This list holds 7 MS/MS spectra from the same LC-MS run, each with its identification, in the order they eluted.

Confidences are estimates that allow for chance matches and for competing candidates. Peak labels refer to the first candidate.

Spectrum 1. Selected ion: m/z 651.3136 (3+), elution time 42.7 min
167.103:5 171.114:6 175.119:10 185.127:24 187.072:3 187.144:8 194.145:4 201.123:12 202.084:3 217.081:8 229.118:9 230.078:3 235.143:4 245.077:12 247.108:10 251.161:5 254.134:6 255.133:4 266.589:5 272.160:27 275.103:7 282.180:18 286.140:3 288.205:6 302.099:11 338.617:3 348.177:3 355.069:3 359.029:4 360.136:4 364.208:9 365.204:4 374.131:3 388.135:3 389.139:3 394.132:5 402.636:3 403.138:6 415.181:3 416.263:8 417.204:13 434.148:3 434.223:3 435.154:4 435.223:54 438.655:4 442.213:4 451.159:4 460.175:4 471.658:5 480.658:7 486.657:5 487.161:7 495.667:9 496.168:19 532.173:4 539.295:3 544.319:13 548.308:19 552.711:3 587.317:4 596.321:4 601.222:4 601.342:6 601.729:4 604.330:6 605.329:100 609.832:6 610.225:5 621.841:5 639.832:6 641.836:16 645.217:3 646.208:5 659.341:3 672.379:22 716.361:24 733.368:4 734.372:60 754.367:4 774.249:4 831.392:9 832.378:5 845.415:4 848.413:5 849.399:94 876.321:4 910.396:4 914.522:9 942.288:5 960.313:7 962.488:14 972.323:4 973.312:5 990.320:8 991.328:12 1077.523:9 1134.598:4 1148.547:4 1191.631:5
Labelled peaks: 175.12 -> y1; 288.21 -> y2; 416.26 -> y3; 544.32 -> y4; 672.38 -> y5; 914.52 -> y6; 539.30 -> y7^2+; 1134.60 -> y8; 1191.63 -> y9; 596.32 -> y9^2+; 639.83 -> y10^2+; 754.37 -> y12^2+; 275.10 -> b2; 247.11 -> a2
Sequence: [Gln->pyro-Glu]-QYGLDNSGGYK[GG]QQQLR (90%)
PTMs: cyclisation to pyroglutamate on the N-terminus and a diglycine remnant of ubiquitin on K11; Intensity explained: 11%; Cleavages seen: 12 of 15; Protein: Zinc finger-containing ubiquitin peptidase 1 (ZUP1, Q96AP4)

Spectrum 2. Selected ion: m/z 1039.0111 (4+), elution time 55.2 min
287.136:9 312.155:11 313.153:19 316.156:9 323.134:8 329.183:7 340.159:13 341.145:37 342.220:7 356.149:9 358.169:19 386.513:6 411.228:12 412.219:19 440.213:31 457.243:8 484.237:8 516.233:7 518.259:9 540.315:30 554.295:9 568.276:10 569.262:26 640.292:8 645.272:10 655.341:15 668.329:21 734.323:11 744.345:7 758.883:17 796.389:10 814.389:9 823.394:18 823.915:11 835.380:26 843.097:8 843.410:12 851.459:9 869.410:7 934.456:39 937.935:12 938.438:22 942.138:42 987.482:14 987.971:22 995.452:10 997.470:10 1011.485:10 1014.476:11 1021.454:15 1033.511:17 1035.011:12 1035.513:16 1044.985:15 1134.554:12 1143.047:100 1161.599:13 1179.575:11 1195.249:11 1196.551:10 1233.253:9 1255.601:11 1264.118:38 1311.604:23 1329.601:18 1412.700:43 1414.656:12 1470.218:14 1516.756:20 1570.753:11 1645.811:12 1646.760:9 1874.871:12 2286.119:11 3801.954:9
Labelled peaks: 518.26 -> y5; 734.32 -> y7; 835.38 -> y8; 934.46 -> y9; 1033.51 -> y10; 1161.60 -> y11; 1516.76 -> y14; 758.88 -> y14^2+; 1645.81 -> y15; 823.39 -> y15^2+; 1874.87 -> y18; 937.94 -> y18^2+; 987.48 -> y19^2+; 1044.99 -> y20^2+; 1143.05 -> y22^2+; 1264.12 -> y23^2+; 1412.70 -> y26^2+; 942.14 -> y26^3+; 1470.22 -> y27^2+; 287.14 -> b3; 358.17 -> b4; 457.24 -> b5; 814.39 -> b8; 1014.48 -> b10; 1329.60 -> b13; 1255.60 -> y23-17^2+; 340.16 -> b4-18; 341.15 -> b4-17; 440.21 -> b5-17; 568.28 -> b6-18; 569.26 -> b6-17; 668.33 -> b7-17; 796.39 -> b8-18; 1311.60 -> b13-18; 312.16 -> int. PVD; 329.18 -> int. GTAV; 356.15 -> int. EPE; 411.23 -> int. PVDV; 540.32 -> int. PTVK[GG]; 554.30 -> int. K[GG]PVD; 938.44 -> y18^2+ 13C
Sequence: QGTAVEVEAESLDPTVK[GG]PVDVGGDEPEEKVVTSENEAGK (99%)
PTMs: a diglycine remnant of ubiquitin on K17; Intensity explained: 69%; Cleavages seen: 20 of 38; Protein: Nuclear autoantigenic sperm protein (NASP, P49321)

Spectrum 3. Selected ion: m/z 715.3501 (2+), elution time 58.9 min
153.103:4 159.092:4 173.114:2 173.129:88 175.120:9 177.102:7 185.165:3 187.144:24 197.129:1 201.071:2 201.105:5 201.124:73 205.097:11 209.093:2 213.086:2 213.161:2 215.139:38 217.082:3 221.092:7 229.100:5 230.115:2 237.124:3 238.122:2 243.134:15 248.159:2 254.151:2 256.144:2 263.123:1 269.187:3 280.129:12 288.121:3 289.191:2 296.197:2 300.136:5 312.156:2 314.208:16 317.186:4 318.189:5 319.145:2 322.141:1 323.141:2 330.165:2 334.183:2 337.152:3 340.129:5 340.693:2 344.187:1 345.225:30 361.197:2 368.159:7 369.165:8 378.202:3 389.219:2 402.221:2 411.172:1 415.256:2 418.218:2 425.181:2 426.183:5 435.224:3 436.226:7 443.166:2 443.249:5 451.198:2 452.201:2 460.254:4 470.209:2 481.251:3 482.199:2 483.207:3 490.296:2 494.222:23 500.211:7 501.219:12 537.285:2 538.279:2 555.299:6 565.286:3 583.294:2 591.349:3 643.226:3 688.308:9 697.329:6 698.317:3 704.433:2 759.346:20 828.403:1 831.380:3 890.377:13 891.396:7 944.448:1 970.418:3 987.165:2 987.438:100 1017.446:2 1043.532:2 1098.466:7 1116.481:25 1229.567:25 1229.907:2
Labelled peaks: 175.12 -> y1; 345.23 -> y3; 460.25 -> y4; 688.31 -> y5; 759.35 -> y6; 890.38 -> y7; 987.44 -> y8; 494.22 -> y8^2+; 1116.48 -> y9; 1229.57 -> y10; 201.12 -> b2; 314.21 -> b3; 443.25 -> b4; 1098.47 -> y9-18; 296.20 -> b3-18; 173.13 -> a2; 415.26 -> a4; 185.17 -> int. VI-28; 201.11 -> int. PM-28; 213.16 -> int. VI; 215.14 -> int. IE-28; 229.10 -> int. PM; 243.13 -> int. IE; 300.14 -> int. PMA; 643.23 -> int. PMAC[+125.0477]D
Sequence: TVIEPMAC[+125.0477]DGLR (90%)
Protein: Plasma membrane calcium-transporting ATPase 4 (ATP2B4, P23634)

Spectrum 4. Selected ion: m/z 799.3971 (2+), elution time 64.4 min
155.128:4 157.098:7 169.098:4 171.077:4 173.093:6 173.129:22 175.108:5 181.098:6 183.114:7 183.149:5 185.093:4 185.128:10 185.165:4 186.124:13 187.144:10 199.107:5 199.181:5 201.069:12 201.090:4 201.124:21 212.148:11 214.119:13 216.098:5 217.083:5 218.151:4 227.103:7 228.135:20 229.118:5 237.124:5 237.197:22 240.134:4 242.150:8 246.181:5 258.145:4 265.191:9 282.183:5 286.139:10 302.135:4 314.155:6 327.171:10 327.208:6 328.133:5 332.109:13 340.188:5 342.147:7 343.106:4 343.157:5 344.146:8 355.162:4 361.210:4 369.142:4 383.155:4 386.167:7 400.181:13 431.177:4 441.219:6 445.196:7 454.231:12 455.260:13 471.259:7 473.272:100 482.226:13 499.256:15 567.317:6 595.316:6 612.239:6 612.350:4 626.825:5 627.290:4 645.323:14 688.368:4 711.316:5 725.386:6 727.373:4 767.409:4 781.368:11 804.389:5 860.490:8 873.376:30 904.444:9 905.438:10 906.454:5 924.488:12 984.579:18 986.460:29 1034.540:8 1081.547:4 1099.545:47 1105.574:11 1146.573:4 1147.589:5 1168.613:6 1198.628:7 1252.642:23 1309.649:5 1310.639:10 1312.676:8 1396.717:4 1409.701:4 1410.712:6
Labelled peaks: 218.15 -> y2; 473.27 -> y5; 645.32 -> y7; 873.38 -> y8; 986.46 -> y9; 1099.55 -> y10; 1198.63 -> y11; 1312.68 -> y12; 286.14 -> b3; 400.18 -> b4; 499.26 -> b5; 201.12 -> y2-17; 455.26 -> y5-18; 314.16 -> y7-18^2+; 1081.55 -> y10-18; 383.16 -> b4-17; 482.23 -> b5-17; 595.32 -> b6-17; 258.15 -> a3; 471.26 -> a5
Sequence: GDINVLLC[+125.0477]GDPGTAK (90%)
Protein: DNA replication licensing factor MCM2 (MCM2, P49736)

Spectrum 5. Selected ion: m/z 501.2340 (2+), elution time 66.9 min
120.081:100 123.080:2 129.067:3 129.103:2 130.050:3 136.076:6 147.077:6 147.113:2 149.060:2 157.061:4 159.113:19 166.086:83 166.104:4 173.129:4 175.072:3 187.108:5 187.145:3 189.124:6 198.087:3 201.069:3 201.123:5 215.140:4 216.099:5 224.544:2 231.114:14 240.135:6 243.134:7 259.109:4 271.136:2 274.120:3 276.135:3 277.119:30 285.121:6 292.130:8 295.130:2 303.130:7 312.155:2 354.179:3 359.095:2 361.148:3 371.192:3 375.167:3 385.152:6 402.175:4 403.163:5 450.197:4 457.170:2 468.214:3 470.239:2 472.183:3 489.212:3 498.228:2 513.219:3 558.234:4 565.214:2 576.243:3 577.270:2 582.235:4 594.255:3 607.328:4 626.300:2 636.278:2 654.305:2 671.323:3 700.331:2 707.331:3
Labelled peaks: 166.09 -> y1; 295.13 -> y2; 175.07 -> b2; 303.13 -> b3; 450.20 -> b4; 594.26 -> b6; 707.33 -> b7; 277.12 -> y2-18; 157.06 -> b2-18; 285.12 -> b3-18; 489.21 -> b5-18; 576.24 -> b6-18; 147.08 -> a2; 173.13 -> int. SL-28; 198.09 -> int. SQ-18; 201.12 -> int. SL; 215.14 -> int. LE-28; 216.10 -> int. SQ; 243.13 -> int. LE; 274.12 -> int. FGS-18; 276.14 -> int. QF; 292.13 -> int. FGS; 120.08 -> imm(F)
Sequence: SSQFGSLEF (98%)
PTMs: none; Intensity explained: 65%; Cleavages seen: 6 of 8; Protein: Anaphase-promoting complex subunit CDC26 (CDC26, Q8NHZ8)

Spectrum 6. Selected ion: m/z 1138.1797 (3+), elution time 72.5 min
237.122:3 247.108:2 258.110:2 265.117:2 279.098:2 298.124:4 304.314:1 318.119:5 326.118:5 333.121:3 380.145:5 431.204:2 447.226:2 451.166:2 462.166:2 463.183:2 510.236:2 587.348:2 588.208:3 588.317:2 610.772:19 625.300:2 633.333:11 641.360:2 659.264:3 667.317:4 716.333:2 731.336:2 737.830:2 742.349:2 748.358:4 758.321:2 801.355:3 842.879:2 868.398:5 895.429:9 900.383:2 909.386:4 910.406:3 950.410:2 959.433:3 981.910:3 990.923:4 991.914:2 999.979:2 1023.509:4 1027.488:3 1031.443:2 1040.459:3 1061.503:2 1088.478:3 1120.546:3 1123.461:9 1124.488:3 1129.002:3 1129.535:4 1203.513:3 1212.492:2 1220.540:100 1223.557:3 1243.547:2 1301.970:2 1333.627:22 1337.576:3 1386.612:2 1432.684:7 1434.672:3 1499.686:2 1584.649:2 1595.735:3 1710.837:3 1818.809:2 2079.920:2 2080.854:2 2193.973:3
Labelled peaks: 447.23 -> y4; 633.33 -> y6; 748.36 -> y7; 895.43 -> y8; 1220.54 -> y10; 610.77 -> y10^2+; 1333.63 -> y11; 667.32 -> y11^2+; 1432.68 -> y12; 1595.74 -> y13; 333.12 -> b3; 462.17 -> b4; 731.34 -> b7; 868.40 -> b8; 1337.58 -> b12; 801.36 -> b14^2+; 909.39 -> b16^2+; 990.92 -> b17^2+; 2079.92 -> b18; 1040.46 -> b18^2+; 1203.51 -> y10-17; 1584.65 -> b14-17; 842.88 -> b15-18^2+; 900.38 -> b16-18^2+; 981.91 -> b17-18^2+; 1031.44 -> b18-18^2+; 1088.48 -> b19-17^2+; 237.12 -> int. TY-28; 247.11 -> int. TY-18; 258.11 -> int. QE; 265.12 -> int. TY; 279.10 -> int. DY; 298.12 -> int. PC[+125.0477]-28; 326.12 -> int. PC[+125.0477]; 380.15 -> int. YTD
Sequence: GM[+15.9949]QELGVHPDQETYTDYVIPC[+125.0477]FDSVNSAR (90%)
Protein: Leucine-rich PPR motif-containing protein, mitochondrial (LRPPRC, P42704)

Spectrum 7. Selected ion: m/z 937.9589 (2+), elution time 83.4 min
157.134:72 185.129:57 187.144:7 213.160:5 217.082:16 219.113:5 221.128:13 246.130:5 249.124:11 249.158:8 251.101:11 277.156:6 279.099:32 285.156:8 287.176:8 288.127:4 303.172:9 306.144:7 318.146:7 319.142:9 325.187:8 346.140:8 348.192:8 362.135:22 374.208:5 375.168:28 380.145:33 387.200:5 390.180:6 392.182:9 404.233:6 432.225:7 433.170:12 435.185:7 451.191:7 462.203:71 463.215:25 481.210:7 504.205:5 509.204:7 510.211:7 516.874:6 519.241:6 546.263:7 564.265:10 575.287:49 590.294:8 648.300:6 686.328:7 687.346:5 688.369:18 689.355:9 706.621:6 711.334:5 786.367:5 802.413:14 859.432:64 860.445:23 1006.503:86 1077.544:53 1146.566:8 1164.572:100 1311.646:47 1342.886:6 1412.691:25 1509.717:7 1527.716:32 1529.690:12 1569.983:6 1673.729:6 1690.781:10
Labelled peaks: 375.17 -> y2; 462.20 -> y3; 575.29 -> y4; 688.37 -> y5; 802.41 -> y6; 859.43 -> y7; 1006.50 -> y8; 1077.54 -> y9; 1164.57 -> y10; 1311.65 -> y11; 1412.69 -> y12; 1527.72 -> y13; 1690.78 -> y14; 185.13 -> b2; 348.19 -> b3; 463.22 -> b4; 564.27 -> b5; 711.33 -> b6; 1146.57 -> y10-18; 1509.72 -> y13-18; 546.26 -> b5-18; 157.13 -> a2; 217.08 -> int. DT; 219.11 -> int. AF; 221.13 -> int. TF-28; 249.12 -> int. TF; 249.16 -> int. LY-28; 251.10 -> int. YD-28; 277.16 -> int. LY; 279.10 -> int. YD; 285.16 -> int. GNI; 306.14 -> int. FSA; 319.14 -> int. FGN; 362.14 -> int. YDT-18; 380.15 -> int. YDT; 390.18 -> int. AFGN; 392.18 -> int. LYD; 432.23 -> int. FGNI
Sequence: ALYDTFSAFGNILSC[+125.0477]K (90%)

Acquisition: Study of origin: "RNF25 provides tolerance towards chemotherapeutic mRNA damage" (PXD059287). Species: Homo sapiens. The digestion used trypsin. Tandem mass spectra were obtained on Q Exactive Plus by means of HCD fragmentation.